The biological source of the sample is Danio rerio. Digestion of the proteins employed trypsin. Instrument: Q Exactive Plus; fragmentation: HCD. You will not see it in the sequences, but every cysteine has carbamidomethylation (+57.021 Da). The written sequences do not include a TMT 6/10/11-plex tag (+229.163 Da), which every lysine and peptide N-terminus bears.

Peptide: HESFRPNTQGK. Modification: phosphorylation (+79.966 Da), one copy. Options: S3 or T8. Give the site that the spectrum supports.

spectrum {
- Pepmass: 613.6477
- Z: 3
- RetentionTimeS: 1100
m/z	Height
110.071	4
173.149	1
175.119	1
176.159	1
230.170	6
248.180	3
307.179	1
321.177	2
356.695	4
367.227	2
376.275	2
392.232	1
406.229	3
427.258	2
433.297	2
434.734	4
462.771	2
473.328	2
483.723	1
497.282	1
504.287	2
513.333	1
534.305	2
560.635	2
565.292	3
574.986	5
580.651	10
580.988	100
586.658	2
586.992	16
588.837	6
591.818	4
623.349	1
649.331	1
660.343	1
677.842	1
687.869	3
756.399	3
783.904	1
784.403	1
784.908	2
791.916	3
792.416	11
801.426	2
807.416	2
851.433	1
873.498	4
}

It sits on S3: HES(ph)FRPNTQGK. When tested against b5²⁺ at 483.723, y8²⁺ at 588.837 and y6 at 873.498, the placement at S3 holds and the placement at T8 does not.

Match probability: 0.99
Annotated peaks: immonium H (110.07), intact tag (230.17), b1 (367.23), y1 (376.28), y2 (433.30), b5-H3PO4²⁺ (434.73), b5²⁺ (483.72), b3-H3PO4 (565.29), prec-H3PO4³⁺ (580.99), y8²⁺ (588.84), y9-H3PO4²⁺ (623.35), y10-H3PO4²⁺ (687.87), y6 (873.50)